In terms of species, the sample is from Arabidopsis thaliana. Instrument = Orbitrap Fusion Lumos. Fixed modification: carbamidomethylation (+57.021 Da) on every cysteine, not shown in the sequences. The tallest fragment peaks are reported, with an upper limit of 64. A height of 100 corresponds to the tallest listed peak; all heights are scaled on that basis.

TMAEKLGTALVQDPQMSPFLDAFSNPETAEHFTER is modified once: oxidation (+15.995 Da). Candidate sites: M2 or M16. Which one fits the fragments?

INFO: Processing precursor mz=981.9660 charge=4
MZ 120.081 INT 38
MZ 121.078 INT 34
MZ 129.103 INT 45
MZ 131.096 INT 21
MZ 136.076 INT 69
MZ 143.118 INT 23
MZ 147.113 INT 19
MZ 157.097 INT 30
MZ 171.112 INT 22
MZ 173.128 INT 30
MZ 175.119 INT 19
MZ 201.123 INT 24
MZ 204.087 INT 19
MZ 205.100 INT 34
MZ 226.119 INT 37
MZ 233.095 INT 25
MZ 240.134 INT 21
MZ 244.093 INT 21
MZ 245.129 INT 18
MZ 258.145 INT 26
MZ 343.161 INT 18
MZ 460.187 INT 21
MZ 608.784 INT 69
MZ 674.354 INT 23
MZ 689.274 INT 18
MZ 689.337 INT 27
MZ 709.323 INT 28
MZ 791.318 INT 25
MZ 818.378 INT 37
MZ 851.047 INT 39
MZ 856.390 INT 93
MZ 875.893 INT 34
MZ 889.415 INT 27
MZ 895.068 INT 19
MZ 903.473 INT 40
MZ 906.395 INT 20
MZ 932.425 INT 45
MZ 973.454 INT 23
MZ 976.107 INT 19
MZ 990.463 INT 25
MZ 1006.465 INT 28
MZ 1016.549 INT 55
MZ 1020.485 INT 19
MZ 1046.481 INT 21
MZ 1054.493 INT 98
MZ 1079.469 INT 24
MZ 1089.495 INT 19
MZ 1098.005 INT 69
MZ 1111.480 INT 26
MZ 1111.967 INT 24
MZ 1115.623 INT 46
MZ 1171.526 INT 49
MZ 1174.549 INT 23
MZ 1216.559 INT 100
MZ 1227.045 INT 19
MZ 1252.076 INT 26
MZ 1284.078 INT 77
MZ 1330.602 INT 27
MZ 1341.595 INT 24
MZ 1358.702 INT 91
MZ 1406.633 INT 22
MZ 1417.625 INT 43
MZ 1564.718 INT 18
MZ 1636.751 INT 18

The modified site is M16, giving TMAEKLGTALVQDPQM[+15.9949]SPFLDAFSNPETAEHFTER. A fit to y22³⁺ at 856.390, y22²⁺ at 1284.078 and b13 at 1358.702 is obtained with M16 and not with M2.

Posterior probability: 99%
Peaks accounted for: y1 (175.119) | y5 (689.337) | y6 (818.378) | y7 (889.415) | y8 (990.463) | y10 (1216.559) | y10²⁺ (608.784) | y11 (1330.602) | y12 (1417.625) | y12²⁺ (709.323) | y13 (1564.718) | y15²⁺ (875.893) | y16²⁺ (932.425) | y18²⁺ (1054.493) | y19²⁺ (1098.005) | y20²⁺ (1171.526) | y22²⁺ (1284.078) | y22³⁺ (856.390) | y23²⁺ (1341.595) | b2 (233.095) | b6 (674.354) | b10 (1016.549) | b11 (1115.623) | b13 (1358.702) | y19-NH3²⁺ (1089.495) | y21-NH3²⁺ (1227.045) | y22-CH4SO²⁺ (1252.076) | a2 (205.100) | internal LG-CO (143.118) | internal LG (171.112) | internal PQ (226.119) | internal EK-H2O (240.134) | internal QD (244.093) | internal PF (245.129) | internal EK (258.145) | internal VQD (343.161) | internal PQM[+15.9949]S (460.187) | F immonium (120.081)